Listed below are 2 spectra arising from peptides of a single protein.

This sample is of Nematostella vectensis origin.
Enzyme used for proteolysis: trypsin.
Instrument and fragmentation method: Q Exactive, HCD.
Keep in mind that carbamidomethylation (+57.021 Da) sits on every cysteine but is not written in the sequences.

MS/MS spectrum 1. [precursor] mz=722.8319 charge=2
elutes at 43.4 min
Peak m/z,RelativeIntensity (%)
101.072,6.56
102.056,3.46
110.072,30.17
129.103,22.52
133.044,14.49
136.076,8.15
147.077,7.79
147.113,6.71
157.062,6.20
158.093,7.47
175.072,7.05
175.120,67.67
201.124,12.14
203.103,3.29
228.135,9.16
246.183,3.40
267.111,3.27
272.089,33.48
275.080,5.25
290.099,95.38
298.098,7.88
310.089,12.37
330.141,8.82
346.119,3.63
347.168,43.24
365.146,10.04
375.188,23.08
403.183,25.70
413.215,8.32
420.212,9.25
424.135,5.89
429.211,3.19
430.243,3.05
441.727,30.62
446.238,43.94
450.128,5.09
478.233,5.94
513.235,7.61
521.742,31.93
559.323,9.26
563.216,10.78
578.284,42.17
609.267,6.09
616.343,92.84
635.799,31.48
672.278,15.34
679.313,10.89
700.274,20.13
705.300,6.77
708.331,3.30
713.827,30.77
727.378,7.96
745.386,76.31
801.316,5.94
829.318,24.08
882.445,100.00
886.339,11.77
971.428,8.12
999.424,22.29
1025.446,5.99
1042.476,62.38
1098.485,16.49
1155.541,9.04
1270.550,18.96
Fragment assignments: 175.120 y1 +R; 347.168 y3 +GD; 446.238 y4 +V; 559.323 y5 +I; 616.343 y6 +G; 745.386 y7 +E; 882.445 y8 +H; 441.727 y8^2+; 1042.476 y9 +C; 521.742 y9^2+; 578.284 y10^2+ +L; 635.799 y11^2+ +D; 679.313 y12^2+ +S; 175.072 b2 +SS; 290.099 b3 +D; 403.183 b4 +L; 563.216 b5 +C; 700.274 b6 +H; 829.318 b7 +E; 886.339 b8 +G; 999.424 b9 +I; 1098.485 b10 +V; 1270.550 b12 +GD; 158.093 y1-NH3; 330.141 y3-NH3; 429.211 y4-NH3; 727.378 y7-H2O; 1025.446 y9-NH3; 157.062 b2-H2O; 272.089 b3-H2O; 147.077 a2; 375.188 a4; 672.278 a6; 971.428 a9; 713.827 precursor-H2O^2+; 267.111 internal HE; 298.098 internal CH; 102.056 immonium E; 110.072 immonium H; 133.044 immonium C(cam)
Proposed sequence: SSDLCHEGIVGDR
Probability: 99%

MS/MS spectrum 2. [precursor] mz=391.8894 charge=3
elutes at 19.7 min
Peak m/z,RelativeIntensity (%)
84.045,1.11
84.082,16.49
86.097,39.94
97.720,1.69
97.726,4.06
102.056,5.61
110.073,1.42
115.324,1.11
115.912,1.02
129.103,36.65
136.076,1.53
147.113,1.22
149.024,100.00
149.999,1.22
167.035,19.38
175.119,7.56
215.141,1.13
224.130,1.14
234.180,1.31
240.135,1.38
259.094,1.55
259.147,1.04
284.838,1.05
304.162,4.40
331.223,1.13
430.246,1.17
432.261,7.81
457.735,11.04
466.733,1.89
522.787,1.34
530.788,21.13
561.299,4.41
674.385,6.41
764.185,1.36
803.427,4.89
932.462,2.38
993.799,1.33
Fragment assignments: 175.119 y1 +R; 304.162 y2 +E; 432.261 y3 +K; 561.299 y4 +E; 674.385 y5 +L; 803.427 y6 +E; 932.462 y7 +E; 466.733 y7^2+; 530.788 y8^2+ +K; 457.735 y7-H2O^2+; 84.045 immonium E-H2O; 84.082 immonium K-NH3; 86.097 immonium L/I; 102.056 immonium E
Proposed sequence: IKEELEKER
Probability: 99%

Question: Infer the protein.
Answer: FERM domain-containing protein (NEMVEDRAFT_v1g247943, A7SXF9).

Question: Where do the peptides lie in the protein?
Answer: IKEELEKER (366-374), SSDLCHEGIVGDR (500-512).

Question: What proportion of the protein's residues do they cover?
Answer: 22 of 581 residues; coverage 4%.